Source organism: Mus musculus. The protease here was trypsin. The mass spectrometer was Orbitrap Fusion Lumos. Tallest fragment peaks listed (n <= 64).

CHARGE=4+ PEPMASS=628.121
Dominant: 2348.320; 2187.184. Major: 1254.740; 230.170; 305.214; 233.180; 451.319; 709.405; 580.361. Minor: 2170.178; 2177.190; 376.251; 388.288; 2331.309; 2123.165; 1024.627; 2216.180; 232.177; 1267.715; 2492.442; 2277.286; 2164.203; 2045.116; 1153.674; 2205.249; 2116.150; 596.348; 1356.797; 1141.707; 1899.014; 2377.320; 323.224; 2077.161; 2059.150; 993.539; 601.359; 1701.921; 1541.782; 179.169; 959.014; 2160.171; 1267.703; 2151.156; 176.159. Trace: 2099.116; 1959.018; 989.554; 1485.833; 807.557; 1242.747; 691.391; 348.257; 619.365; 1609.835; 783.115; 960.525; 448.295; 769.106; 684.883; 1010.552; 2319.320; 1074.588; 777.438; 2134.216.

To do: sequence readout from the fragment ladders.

Precursor: m/z 628.121; charge: 4+; neutral mass: 2508.455 Da.

y ladder as read from the C-terminus, with water plus a proton (19.018) as the base:
y1 451.319: +432.301 = K(+304.21)
y2 580.361: +129.042 = E
y3 709.405: +129.044 = E
y4 1141.707: +432.302 = K(+304.21)
y5 1242.747: +101.040 = T
y6 1356.797: +114.050 = N
y7 1485.833: +129.036 = E
y9 1701.921: +216.088 = a gap, perhaps C + L/I, or D + T, or E + S
y10 2134.216: +432.295 = K(+304.21)
Subtract the last y ion from the whole peptide (MH+): 375.25 = A with the terminal +304.21

b-ion ladder, read starting at the N-terminus, from a single proton (1.007):
b1 376.251: +375.244 = A with the terminal +304.21
b? 1024.627: +648.376 = residues left unassigned
b? 1153.674: +129.047 = E
b? 1267.715: +114.041 = N
b? 2059.150: +791.435 = residues left unassigned
Spacing between the final b ion and MH+ minus water: 432.30 = K(+304.21)

Sequence with mass gaps: (+304.21)-AK(+304.21)<216.088>ENTK(+304.21)EEK(+304.21).

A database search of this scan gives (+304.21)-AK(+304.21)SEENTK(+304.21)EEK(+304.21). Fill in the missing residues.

SE accounts for the 216.088 gap (calc. 216.075).
The whole peptide comes to 2508.454 Da, against 2508.455 measured.

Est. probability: 0.99
Ion assignments: 305.214 intact tag, 348.257 a1, 376.251 b1, 448.295 b3^2+, 451.319 y1, 580.361 y2, 684.883 b7^2+, 691.391 y3-H2O, 709.405 y3, 777.438 int ENTK(+304.21), 1024.627 b4, 1141.707 y4, 1153.674 b5, 1242.747 y5, 1267.715 b6, 1356.797 y6, 1485.833 y7, 1701.921 y9, 2059.150 b10, 2134.216 y10